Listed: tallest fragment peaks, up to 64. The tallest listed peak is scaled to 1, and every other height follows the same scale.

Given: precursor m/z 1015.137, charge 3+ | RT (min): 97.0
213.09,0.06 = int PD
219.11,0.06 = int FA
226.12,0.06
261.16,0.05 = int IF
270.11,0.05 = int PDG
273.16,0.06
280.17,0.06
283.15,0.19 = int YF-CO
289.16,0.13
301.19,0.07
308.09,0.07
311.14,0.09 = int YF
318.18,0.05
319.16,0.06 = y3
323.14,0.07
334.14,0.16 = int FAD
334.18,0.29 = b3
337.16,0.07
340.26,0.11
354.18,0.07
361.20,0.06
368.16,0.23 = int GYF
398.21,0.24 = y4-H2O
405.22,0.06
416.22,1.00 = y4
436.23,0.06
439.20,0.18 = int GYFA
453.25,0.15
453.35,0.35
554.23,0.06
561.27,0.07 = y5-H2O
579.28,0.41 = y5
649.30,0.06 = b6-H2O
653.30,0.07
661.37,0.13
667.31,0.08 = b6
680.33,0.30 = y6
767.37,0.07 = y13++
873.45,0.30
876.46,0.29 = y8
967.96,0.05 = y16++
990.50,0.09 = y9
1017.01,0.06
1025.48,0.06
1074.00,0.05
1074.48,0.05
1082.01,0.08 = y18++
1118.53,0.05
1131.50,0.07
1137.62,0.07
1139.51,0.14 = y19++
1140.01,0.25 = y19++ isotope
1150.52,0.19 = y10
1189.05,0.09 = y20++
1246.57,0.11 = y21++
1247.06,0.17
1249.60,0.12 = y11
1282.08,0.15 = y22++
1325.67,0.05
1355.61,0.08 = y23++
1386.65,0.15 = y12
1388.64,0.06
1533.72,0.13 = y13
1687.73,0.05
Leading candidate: IGYFADVDNNC(+57.02)QIFHVC(+57.02)NPVTYPDGK [0.99]
Mods: carbamidomethylation on C11 and carbamidomethylation on C17 | Explained intensity: 67% | Backbone bonds with an ion: 17 of 25 | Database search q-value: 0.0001 | Protein match: Cuticular protein, putative (IscW_ISCW003242, B7PCB5) | Position in protein: 131-156 | Species: Ixodes scapularis | Order not shown by the fragments: I1-Y3, C11-I13, P19-V20, D24-K26

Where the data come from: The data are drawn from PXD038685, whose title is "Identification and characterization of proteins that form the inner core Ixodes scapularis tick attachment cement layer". The study covers Ixodes scapularis and Oryctolagus cuniculus. Conditions of this sample: extract: urea protein extract, trypsin digest. The digestion used trypsin. These spectra were measured on Q Exactive HF.